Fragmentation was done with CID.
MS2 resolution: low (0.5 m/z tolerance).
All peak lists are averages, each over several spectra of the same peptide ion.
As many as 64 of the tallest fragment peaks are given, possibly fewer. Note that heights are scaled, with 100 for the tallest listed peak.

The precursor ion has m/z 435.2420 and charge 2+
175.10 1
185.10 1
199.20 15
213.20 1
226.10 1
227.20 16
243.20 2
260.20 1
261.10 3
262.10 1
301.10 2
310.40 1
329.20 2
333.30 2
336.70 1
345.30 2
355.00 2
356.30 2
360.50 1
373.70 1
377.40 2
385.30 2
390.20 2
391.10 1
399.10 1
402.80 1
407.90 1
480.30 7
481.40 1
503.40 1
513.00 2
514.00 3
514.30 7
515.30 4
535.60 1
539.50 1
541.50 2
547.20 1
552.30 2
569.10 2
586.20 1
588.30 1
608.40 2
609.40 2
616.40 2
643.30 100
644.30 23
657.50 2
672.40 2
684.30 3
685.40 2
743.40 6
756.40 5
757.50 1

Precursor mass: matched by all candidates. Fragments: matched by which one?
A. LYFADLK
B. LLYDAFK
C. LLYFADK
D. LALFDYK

It is C, LLYFADK. Ion matches (b and y): 2 for A, 5 for B, 8 for C and 4 for D.

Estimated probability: 0.98
Fragment matches: {"a2": 199.20, "b2": 227.20, "b3": 390.20, "y4": 480.30, "y4+i": 481.40, "b5": 608.40, "y5": 643.30, "y5+i": 644.30, "y6": 756.40, "y6+i": 757.50}